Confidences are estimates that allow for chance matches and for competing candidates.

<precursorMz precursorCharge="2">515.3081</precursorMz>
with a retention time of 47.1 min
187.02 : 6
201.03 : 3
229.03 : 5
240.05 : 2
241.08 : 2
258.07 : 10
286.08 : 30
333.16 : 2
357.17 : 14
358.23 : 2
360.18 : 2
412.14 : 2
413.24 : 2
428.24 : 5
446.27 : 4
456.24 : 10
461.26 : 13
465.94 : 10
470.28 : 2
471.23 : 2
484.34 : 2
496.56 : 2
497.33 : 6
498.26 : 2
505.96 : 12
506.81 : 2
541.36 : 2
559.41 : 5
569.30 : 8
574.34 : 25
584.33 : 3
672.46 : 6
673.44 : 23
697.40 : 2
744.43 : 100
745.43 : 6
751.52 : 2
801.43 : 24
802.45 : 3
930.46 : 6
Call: VWAVITVNK
Confidence in the match: 0.99
Elemental formula: C49H80N12O12
Calculated mass: 1028.6019 Da
Neutral mass: 1028.602 Da
Fragment assignments: {"y3": 360.18, "y4": 461.26, "y5": 574.34, "y6": 673.44, "y7": 744.43, "y8": 930.46, "y8(2+)": 465.94, "b2": 286.08, "b3": 357.17, "b4": 456.24, "b5": 569.30, "b7-18": 751.52, "a2": 258.07, "a4": 428.24, "a5": 541.36, "precursor-18(2+)": 505.96, "b3 isotope": 358.23, "y7 isotope": 745.43}

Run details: Cleaved with trypsin. Peptides were fragmented with CID and the spectra were recorded on LTQ Orbitrap Velos. Fragments were measured at unit resolution, so match them within 0.5 m/z.